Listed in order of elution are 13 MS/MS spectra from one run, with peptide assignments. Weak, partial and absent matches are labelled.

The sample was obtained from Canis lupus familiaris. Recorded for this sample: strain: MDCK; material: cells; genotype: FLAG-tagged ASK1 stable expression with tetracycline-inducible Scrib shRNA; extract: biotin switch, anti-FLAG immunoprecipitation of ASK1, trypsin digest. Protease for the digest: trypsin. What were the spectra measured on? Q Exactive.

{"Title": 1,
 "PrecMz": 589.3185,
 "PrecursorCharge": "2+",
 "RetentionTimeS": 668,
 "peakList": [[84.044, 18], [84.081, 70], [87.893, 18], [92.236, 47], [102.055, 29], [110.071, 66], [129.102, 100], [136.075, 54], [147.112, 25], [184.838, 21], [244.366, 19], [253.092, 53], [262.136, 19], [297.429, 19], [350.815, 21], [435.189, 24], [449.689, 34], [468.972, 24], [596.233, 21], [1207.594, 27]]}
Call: no reliable match

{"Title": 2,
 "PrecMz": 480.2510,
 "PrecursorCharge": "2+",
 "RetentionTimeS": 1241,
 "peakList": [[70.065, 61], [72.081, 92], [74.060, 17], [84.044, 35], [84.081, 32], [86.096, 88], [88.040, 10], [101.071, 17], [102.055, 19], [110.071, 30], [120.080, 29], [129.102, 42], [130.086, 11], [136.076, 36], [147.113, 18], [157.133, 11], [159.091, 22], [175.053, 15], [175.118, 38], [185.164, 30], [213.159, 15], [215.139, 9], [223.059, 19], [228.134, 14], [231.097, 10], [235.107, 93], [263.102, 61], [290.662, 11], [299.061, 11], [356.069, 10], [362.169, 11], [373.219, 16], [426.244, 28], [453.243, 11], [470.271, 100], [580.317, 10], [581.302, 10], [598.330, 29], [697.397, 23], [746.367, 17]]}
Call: no peptide assigned

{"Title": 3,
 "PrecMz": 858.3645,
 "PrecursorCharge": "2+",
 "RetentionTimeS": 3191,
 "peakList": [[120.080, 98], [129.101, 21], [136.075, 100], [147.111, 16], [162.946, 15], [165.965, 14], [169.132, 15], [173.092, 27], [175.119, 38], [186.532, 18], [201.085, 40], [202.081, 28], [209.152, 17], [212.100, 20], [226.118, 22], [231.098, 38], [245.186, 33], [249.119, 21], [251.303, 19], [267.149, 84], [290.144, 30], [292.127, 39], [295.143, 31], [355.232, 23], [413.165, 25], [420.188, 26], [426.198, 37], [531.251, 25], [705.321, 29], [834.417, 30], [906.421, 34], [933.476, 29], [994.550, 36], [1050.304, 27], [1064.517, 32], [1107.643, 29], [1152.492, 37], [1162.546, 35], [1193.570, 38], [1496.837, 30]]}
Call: unassigned

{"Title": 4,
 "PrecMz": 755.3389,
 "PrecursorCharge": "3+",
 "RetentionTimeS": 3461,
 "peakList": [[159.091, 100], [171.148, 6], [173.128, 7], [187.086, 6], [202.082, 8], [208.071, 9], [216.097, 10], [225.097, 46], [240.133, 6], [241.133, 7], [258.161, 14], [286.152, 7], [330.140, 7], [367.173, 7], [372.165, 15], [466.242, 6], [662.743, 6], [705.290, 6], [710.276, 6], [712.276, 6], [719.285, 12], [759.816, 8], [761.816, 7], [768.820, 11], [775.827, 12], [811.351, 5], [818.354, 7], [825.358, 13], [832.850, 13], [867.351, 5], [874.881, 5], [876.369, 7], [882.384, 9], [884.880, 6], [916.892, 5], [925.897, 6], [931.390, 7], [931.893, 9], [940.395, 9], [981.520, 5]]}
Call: no reliable match

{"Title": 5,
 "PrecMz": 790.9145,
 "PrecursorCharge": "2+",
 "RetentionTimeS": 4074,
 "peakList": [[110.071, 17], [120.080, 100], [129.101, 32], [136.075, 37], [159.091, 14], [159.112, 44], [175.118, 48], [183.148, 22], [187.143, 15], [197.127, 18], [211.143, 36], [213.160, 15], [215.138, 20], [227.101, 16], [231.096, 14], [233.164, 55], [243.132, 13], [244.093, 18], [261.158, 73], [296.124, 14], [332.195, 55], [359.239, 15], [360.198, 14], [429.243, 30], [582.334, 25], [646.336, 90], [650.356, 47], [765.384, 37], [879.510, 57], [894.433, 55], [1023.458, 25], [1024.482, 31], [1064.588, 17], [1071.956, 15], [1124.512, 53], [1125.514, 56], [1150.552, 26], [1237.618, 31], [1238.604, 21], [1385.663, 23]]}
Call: LFAVLEFDPESVSK
Chance of being right: 0.65
What each peak is: 120.080 (imm F), 129.101 (y_1-H2O), 233.164 (a_2), 261.158 (b_2), 332.195 (b_3), 646.336 (y_6), 1150.552 (y_10)

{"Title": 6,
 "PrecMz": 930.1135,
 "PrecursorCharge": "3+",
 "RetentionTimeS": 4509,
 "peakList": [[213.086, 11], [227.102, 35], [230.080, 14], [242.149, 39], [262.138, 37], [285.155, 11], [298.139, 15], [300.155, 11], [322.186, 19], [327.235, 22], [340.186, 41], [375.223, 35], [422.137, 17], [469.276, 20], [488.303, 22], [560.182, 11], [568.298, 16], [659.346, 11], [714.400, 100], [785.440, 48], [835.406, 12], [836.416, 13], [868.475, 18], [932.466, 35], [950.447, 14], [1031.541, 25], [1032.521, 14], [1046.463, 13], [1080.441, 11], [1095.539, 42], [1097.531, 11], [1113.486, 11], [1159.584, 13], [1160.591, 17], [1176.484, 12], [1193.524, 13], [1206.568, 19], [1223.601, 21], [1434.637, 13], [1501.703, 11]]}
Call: LAGINPC[+45.9877]TETFTGTLQYM[+15.9949]APEIIDK
Chance of being right: 0.90
Protein match: mitogen-activated protein kinase kinase kinase (MAP3K5, A0A8C0M897)
Protein's organism: Canis lupus
What each peak is: 227.102 (int(PE)), 242.149 (b_3), 262.138 (y_2), 285.155 (int(GIN)), 298.139 (int(APE)), 340.186 (int(PEI)), 375.223 (y_3), 469.276 (b_5), 488.303 (y_4), 568.298 (int(PEIID)), 714.400 (y_6), 785.440 (y_7), 868.475 (y_8-CH4SO), 932.466 (y_8), 1031.541 (y_9-CH4SO), 1046.463 (b_10), 1095.539 (y_9), 1193.524 (b_11), 1206.568 (y_10-NH3), 1223.601 (y_10), 1434.637 (b_14-H2O)

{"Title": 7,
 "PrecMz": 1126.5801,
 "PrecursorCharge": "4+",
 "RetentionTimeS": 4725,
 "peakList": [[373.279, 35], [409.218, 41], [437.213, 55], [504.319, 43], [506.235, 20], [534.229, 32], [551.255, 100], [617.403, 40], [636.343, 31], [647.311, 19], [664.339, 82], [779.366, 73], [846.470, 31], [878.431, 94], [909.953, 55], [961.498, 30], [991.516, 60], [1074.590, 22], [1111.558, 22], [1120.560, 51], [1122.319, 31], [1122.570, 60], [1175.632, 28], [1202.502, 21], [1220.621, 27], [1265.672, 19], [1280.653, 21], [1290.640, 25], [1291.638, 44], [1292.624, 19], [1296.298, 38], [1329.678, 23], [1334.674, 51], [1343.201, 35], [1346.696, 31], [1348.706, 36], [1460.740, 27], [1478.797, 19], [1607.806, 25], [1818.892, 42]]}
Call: unassigned

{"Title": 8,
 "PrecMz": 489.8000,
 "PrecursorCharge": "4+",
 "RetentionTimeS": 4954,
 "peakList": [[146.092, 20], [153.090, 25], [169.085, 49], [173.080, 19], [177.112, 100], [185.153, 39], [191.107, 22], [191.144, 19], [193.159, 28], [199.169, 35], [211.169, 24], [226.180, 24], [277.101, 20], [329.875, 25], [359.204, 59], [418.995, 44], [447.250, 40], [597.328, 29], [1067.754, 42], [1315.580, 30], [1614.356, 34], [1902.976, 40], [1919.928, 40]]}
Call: unidentified

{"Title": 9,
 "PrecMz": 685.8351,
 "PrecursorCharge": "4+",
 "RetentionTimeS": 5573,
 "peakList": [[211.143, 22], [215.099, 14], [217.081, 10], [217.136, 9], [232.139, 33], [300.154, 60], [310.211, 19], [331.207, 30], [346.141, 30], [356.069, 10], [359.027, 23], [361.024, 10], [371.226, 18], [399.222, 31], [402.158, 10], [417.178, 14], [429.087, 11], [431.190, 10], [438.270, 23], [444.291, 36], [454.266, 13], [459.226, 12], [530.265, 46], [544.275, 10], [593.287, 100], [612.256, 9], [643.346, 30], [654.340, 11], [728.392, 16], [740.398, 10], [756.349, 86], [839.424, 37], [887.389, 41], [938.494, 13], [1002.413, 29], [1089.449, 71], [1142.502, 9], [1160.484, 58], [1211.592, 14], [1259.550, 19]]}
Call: ALDVMIPLVQSEGQVASDMYC[+45.9877]LVGR
Chance of being right: 0.90
Protein match: mitogen-activated protein kinase kinase kinase (MAP3K5, A0A8C0M897)
Protein's organism: Canis lupus
What each peak is: 211.143 (int(IP)), 217.081 (int(SE)), 232.139 (y_2), 300.154 (b_3), 310.211 (int(PLV)), 331.207 (y_3), 346.141 (int(DVM)), 371.226 (a_4), 399.222 (b_4), 402.158 (int(QSEG)), 438.270 (int(PLVQ)), 444.291 (y_4), 459.226 (int(LDVM)), 530.265 (b_5), 593.287 (y_5), 643.346 (b_6), 654.340 (int(PLVQSE)), 740.398 (b_7), 756.349 (y_6), 887.389 (y_7), 1002.413 (y_8), 1089.449 (y_9), 1160.484 (y_10), 1259.550 (y_11)

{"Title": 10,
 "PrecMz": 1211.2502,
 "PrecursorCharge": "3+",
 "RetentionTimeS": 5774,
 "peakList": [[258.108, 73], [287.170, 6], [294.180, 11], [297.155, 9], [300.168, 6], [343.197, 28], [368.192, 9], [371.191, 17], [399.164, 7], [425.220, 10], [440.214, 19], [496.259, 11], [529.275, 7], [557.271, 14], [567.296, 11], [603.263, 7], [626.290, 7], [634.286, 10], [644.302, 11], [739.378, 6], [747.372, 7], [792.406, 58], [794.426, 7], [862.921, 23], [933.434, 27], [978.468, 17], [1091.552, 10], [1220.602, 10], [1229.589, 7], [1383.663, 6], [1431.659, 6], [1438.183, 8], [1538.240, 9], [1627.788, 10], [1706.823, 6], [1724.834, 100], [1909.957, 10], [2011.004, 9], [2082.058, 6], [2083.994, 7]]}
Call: AADIWSLGC[+45.9877]TIIEMATGKPPFYELGEPQAAMFK
Chance of being right: 0.90
Protein match: mitogen-activated protein kinase kinase kinase (MAP3K5, A0A8C0M897)
Protein's organism: Canis lupus
What each peak is: 258.108 (b_3), 287.170 (int(TGK)), 294.180 (y_2), 297.155 (int(PQA)), 300.168 (int(IW)), 343.197 (a_4), 368.192 (int(PQAA)), 371.191 (b_4), 425.220 (y_3), 496.259 (y_4), 529.275 (a_5), 557.271 (b_5), 567.296 (y_5), 626.290 (b_6-H2O), 634.286 (int(PPFYE)), 644.302 (b_6), 739.378 (b_7-H2O), 747.372 (int(PPFYEL)), 792.406 (y_7), 862.921 (y_15++), 978.468 (y_9), 1091.552 (y_10), 1220.602 (y_11), 1383.663 (y_12), 1438.183 (y_26++), 1538.240 (y_28++), 1627.788 (y_14), 1706.823 (y_15-H2O), 1724.834 (y_15), 1909.957 (y_17), 2011.004 (y_18), 2082.058 (y_19), 2083.994 (b_20-H2O)

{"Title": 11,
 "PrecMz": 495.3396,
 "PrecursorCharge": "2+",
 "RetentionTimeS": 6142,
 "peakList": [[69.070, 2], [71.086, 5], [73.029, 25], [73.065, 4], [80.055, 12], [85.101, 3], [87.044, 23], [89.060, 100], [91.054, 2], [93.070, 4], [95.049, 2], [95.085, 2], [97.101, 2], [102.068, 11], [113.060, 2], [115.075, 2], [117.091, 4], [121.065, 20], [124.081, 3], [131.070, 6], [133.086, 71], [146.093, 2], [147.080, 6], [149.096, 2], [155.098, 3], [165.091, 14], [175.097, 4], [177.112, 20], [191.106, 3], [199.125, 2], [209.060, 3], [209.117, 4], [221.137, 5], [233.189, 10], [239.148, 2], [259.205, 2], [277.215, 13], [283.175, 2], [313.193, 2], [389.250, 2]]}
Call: unassigned

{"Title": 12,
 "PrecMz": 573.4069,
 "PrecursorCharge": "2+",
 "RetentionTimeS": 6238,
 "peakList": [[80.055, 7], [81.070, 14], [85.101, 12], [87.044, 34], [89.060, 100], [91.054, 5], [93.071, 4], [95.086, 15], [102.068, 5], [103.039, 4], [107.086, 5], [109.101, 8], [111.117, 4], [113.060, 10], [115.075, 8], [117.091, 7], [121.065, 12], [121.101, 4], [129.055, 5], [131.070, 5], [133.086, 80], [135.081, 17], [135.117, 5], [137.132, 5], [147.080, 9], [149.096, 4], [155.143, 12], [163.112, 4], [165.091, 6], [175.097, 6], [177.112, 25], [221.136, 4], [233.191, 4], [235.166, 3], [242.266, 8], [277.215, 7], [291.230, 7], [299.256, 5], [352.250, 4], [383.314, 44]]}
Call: none found

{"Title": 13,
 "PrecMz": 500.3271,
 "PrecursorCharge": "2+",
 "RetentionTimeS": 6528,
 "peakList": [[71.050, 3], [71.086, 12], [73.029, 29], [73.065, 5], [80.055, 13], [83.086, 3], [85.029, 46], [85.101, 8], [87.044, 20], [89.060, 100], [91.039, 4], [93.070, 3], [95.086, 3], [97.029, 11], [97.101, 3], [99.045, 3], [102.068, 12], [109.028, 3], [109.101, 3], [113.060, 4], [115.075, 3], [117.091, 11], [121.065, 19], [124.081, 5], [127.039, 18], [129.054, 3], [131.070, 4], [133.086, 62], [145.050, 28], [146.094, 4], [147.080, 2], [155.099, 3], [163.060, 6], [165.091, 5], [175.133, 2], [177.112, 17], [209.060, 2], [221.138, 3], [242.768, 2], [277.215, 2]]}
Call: no peptide assigned